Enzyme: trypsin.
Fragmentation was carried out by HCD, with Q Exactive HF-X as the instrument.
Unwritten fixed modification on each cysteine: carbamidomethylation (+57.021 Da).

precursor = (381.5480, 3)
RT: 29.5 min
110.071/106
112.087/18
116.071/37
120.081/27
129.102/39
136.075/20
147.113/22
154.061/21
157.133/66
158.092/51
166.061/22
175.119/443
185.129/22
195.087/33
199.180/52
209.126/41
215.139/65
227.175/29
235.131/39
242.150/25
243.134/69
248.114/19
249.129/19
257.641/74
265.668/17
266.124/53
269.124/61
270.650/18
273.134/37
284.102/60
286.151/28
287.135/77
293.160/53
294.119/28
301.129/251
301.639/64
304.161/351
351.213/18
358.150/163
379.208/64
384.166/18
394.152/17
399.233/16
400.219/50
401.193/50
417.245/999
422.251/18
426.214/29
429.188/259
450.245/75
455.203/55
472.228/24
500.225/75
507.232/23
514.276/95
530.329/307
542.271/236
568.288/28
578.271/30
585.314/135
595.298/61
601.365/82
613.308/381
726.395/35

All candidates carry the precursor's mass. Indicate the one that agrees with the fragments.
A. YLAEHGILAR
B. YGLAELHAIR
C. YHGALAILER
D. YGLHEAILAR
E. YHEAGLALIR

Result: C, YHGALAILER. Count of matched b and y ions: 1 for A, 1 for B, 13 for C, 1 for D and 2 for E.

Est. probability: 0.99
Interpreted peaks: 175.119 y(1) | 304.161 y(2) | 417.245 y(3) | 209.126 y(3)^2 | 530.329 y(4) | 265.668 y(4)^2 | 601.365 y(5) | 301.129 b(2) | 358.150 b(3) | 429.188 b(4) | 542.271 b(5) | 613.308 b(6) | 726.395 b(7) | 158.092 y(1)-NH3 | 286.151 y(2)-H2O | 287.135 y(2)-NH3 | 399.233 y(3)-H2O | 400.219 y(3)-NH3 | 595.298 b(6)-H2O | 273.134 a(2) | 401.193 a(4) | 514.276 a(5) | 585.314 a(6) | 157.133 internal-AL-CO | 185.129 internal-AL | 195.087 internal-HG | 199.180 internal-IL-CO | 215.139 internal-LE-CO | 227.175 internal-IL | 242.150 internal-GAL | 243.134 internal-LE | 266.124 internal-HGA | 379.208 internal-HGAL | 110.071 immonium H | 112.087 immonium R-NH3 | 136.075 immonium Y